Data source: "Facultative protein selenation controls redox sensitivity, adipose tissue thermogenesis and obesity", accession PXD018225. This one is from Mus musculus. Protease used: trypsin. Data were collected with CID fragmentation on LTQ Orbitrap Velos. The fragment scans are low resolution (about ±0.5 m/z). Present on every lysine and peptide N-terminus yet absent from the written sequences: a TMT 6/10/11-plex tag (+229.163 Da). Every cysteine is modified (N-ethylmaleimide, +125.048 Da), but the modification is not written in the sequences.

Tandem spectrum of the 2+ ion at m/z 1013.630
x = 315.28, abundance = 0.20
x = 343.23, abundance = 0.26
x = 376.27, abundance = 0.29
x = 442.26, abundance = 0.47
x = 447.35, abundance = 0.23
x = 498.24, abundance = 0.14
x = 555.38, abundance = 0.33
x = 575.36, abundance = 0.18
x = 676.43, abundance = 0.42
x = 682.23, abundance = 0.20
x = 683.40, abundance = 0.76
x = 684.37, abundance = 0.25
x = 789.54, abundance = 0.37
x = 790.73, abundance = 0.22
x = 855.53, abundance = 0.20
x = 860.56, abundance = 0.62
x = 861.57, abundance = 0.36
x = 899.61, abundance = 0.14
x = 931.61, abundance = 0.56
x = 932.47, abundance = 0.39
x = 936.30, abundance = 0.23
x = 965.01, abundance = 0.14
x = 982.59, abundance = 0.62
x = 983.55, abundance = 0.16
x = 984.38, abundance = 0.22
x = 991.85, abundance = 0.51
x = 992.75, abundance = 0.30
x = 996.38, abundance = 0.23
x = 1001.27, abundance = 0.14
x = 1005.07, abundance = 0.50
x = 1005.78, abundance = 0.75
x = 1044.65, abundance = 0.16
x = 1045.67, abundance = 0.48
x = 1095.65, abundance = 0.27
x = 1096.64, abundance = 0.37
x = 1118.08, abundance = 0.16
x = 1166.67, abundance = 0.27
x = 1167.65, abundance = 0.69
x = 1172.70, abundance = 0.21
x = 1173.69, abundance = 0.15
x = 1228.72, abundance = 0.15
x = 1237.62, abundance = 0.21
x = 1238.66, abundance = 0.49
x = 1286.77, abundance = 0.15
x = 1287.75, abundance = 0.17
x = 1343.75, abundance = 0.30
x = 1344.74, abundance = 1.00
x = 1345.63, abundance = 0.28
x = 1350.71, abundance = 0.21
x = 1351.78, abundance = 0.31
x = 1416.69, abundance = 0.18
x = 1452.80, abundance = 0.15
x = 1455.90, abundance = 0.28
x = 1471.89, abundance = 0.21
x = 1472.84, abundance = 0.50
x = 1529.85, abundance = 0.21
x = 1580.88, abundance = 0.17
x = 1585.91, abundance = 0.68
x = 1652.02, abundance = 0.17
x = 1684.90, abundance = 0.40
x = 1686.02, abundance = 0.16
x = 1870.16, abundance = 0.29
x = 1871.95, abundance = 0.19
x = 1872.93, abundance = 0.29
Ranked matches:
1) IVLQGNQLAALTQAK	confident
PTMs: only the fixed ones; Chemical formula: C85[13C]8H162N22[15N]2O25; Monoisotopic mass: 2025.2352 Da; Cleavages seen: 14 of 14; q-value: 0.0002; From protein: Chromodomain-helicase-DNA-binding protein 8 (Chd8, Q09XV5); Observed mass: 2025.245 Da
Peak annotations:
mz,ion
315.28,a_1
343.23,b_1
376.27,y_1
442.26,b_2
447.35,y_2
555.38,b_3
575.36,y_3
676.43,y_4
683.40,b_4
684.37,b_4 13C
789.54,y_5
790.73,y_5 13C
860.56,y_6
861.57,y_6 13C
931.61,y_7
932.47,y_7 13C
982.59,b_7
983.55,b_7 13C
1044.65,y_8
1095.65,b_8
1166.67,b_9
1172.70,y_9
1173.69,y_9 13C
1237.62,b_10
1286.77,y_10
1343.75,y_11
1350.71,b_11
1471.89,y_12